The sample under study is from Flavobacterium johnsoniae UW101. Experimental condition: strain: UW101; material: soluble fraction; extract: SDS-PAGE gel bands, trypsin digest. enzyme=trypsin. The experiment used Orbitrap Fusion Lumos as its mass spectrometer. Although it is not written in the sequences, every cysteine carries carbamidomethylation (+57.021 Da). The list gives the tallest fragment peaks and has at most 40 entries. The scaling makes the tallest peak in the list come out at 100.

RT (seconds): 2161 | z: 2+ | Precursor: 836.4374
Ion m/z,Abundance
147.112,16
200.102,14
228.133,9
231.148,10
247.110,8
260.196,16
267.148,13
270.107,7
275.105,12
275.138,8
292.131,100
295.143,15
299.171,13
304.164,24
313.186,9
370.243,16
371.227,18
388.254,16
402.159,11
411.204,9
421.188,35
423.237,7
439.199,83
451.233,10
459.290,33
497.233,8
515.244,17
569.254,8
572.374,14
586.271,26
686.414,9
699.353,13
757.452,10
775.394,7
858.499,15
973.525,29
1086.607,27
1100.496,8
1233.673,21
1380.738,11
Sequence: M[Dioxidation]KFFIDTANLAQIK (confidence 90%)
Modifications: dioxidation on M1
Intensity explained: 85%
Cleavages seen: 12 of 13
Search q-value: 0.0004
Precursor neutral mass: 1670.860 Da
Stretches of unproven order: M1-K2
Explained peaks: y1 147.11, internal AQ 200.10, internal NL 228.13, y2 260.20, internal FF-28 267.15, b2-17 275.11, b2 292.13, internal FF 295.14, internal ANL 299.17, internal LAQ 313.19, y3-18 370.24, y3-17 371.23, y3 388.25, internal DTAN 402.16, a3 411.20, b3-18 421.19, internal KFF 423.24, b3 439.20, y4 459.29, y5 572.37, b4 586.27, y6 686.41, b5 699.35, y7 757.45, y8 858.50, y9 973.53, y10 1086.61, b9 1100.50, y11 1233.67, y12 1380.74